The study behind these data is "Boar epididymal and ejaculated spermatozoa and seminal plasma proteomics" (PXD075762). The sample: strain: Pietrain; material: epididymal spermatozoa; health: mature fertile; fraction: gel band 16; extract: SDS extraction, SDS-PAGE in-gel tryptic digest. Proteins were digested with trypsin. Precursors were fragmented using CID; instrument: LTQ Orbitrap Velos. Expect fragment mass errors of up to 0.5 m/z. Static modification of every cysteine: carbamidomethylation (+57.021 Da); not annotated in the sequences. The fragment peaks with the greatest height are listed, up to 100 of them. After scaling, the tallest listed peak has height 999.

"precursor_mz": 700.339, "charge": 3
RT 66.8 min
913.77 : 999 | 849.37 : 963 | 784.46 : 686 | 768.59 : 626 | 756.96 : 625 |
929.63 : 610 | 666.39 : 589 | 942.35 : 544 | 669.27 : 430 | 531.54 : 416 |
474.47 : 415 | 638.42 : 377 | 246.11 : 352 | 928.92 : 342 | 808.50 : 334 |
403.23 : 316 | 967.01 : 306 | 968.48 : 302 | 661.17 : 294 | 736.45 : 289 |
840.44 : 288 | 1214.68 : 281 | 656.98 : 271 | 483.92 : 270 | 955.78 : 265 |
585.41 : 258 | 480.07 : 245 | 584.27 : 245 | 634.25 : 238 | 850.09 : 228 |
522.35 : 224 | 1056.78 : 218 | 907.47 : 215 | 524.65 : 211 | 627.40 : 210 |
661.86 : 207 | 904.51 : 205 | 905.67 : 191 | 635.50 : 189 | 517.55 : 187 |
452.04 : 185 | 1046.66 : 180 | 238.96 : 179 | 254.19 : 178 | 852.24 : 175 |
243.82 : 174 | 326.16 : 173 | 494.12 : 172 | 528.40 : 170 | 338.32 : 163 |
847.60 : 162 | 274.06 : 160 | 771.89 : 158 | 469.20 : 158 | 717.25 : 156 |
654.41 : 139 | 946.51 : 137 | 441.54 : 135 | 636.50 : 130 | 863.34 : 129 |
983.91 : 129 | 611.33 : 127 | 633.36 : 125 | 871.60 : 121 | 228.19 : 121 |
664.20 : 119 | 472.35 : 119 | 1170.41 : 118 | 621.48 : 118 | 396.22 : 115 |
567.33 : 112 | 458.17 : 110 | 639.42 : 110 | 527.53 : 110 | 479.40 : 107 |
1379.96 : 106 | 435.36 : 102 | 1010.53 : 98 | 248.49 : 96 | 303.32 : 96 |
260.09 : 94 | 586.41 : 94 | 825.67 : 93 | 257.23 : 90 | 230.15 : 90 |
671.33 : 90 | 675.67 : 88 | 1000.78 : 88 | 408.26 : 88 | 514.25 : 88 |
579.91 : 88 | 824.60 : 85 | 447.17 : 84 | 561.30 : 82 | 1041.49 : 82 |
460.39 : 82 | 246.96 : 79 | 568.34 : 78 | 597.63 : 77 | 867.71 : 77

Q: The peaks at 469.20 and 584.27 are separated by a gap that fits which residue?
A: The interval measures 115.07 and matches aspartate (D), residue mass 115.03.

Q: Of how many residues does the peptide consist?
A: Number of residues: 17.

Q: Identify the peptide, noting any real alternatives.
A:
#1 CLEEGKLVNQCALDFFR - 0.99

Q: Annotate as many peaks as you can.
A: 913.77 [y15++], 849.37 [y14++], 784.46 [y13++], 768.59 [y6+], 929.63 [b8+], 666.39 [b11++], 246.11 [a2+], 403.23 [b3+], 584.27 [y4+], 522.35 [b9++], 1056.78 [y8+], 635.50 [y10++], 469.20 [y3+]

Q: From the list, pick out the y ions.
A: y3, y4, y6, y8, y10, y13, y14 and y15.